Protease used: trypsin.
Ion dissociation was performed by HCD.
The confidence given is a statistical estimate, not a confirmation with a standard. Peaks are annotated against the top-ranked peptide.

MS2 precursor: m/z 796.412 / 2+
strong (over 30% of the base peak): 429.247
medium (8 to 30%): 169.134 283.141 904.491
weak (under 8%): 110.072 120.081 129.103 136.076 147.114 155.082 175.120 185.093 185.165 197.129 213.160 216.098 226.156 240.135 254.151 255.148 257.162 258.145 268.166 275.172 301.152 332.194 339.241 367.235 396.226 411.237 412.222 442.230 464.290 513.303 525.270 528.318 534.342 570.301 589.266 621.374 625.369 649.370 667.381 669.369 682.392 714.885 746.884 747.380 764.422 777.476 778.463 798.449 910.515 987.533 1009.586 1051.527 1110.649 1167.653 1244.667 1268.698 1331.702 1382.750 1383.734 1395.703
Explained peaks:
175.120,y1 +R
534.342,y4 +VFI
649.370,y5 +D
904.491,y8 +PAS
1051.527,y9 +M(ox)
1395.703,y13
746.884,y14(2+) +P
197.129,b2 +VP
987.533,y9-CH4SO
1244.667,y12-CH4SO
1331.702,y13-CH4SO
714.885,y14-CH4SO(2+)
169.134,a2
120.081,Imm-F
747.380,y14(2+) 13C
Candidate: VPSSGLM(ox)PASDVFIR
ID confidence: 0.99
Chemical formula: C70H114N18O22S
Monoisotopic mass: 1590.8076 Da
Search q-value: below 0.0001
Precursor neutral mass: 1590.809 Da